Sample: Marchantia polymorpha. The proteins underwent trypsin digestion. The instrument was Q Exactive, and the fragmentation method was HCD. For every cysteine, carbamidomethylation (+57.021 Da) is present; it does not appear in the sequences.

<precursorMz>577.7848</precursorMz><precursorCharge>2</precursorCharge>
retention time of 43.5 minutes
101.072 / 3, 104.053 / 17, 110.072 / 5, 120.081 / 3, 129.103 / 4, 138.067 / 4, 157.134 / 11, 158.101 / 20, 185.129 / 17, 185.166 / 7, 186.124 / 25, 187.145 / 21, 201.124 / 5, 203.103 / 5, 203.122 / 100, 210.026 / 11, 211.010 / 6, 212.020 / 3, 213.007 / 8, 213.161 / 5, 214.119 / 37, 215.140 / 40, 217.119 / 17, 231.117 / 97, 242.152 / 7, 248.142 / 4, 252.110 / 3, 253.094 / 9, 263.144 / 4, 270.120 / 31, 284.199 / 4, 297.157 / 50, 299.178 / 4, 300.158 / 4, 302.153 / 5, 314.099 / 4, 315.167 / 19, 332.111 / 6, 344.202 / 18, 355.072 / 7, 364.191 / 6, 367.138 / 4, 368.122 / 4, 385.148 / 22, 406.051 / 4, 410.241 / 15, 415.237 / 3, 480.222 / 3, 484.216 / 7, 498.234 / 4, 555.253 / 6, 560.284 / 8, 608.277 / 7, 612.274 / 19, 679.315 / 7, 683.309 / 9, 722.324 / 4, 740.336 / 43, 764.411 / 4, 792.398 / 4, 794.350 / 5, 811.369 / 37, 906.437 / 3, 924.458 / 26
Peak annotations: 104.053 M immonium, 110.072 H immonium, 157.134 int(IA-CO), 185.129 int(IA), 185.166 int(VI-CO), 203.122 a(2)+, 213.161 int(VI), 231.117 b(2)+, 242.152 int(IAG), 252.110 y(2)-H2O+, 253.094 y(2)-NH3+, 270.120 y(2)+, 284.199 int(VIA), 344.202 b(3)+, 367.138 y(3)-H2O+, 368.122 y(3)-NH3+, 385.148 y(3)+, 415.237 b(4)+, 484.216 y(4)+, 555.253 y(5)+, 612.274 y(6)+, 683.309 y(7)+, 722.324 y(8)-H2O+, 740.336 y(8)+, 794.350 y(9)-NH3+, 811.369 y(9)+, 906.437 y(10)-H2O+, 924.458 y(10)+
Shortlist: {"MVIAGAGAVDHN": "99%"}
Formula: C48H79N15O16S
Precursor mass error: +0.0 ppm
Intensity explained: 58%
Bonds covered: 9 of 11
Taxon: Marchantia polymorpha
Termini: one end was not made by the enzyme
Stretches of unproven order: M1-V2, H11-N12